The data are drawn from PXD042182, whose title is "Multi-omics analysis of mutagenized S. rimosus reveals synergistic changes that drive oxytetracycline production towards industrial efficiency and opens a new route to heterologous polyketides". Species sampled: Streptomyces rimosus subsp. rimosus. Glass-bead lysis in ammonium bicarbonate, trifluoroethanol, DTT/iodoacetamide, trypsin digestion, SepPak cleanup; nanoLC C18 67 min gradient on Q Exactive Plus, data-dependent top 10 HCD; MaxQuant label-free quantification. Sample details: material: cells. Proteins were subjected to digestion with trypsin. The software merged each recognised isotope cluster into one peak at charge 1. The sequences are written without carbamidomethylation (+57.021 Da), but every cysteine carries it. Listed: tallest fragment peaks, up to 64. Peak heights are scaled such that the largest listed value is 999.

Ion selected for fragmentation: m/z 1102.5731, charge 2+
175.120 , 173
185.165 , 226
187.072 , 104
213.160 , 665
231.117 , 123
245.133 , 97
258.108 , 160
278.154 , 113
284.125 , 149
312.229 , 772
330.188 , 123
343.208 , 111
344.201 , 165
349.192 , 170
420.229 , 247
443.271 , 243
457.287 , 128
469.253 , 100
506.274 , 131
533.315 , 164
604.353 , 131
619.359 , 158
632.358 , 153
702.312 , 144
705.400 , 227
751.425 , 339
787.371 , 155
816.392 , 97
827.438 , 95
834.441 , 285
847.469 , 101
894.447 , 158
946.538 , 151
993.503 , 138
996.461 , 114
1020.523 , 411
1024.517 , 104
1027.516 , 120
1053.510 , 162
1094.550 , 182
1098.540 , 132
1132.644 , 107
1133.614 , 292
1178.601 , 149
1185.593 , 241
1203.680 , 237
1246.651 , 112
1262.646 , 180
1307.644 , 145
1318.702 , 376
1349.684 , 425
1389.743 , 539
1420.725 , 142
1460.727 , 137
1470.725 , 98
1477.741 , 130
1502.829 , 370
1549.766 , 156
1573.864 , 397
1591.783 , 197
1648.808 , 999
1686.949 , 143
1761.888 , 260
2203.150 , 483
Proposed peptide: IVVMLGNQSELWETALAAMK
Confidence: 0.99
PTMs: none
Formula: C98H162N24O29S2
Theoretical neutral mass: 2203.1381 Da
Bond coverage: 17 of 19
From protein: Acetyl-coenzyme A synthetase (acsA1, A0ABY3YVV4)
Residues: 130-149
Species: Streptomyces rimosus
Observed mass: 2203.132 Da
Stretches of unproven order: I1-V2, M19-K20
Assigned peaks: 278.154 -> y_2, 349.192 -> y_3, 420.229 -> y_4, 533.315 -> y_5, 604.353 -> y_6, 705.400 -> y_7, 834.441 -> y_8, 1020.523 -> y_9, 1133.614 -> y_10, 1262.646 -> y_11, 1349.684 -> y_12, 1477.741 -> y_13, 1591.783 -> y_14, 1648.808 -> y_15, 1761.888 -> y_16, 213.160 -> b_2, 312.229 -> b_3, 443.271 -> b_4, 1460.727 -> y_13-NH3, 816.392 -> y_15-NH3++, 185.165 -> a_2, 231.117 -> int VM, 245.133 -> int ML, 330.188 -> int VVM, 344.201 -> int VML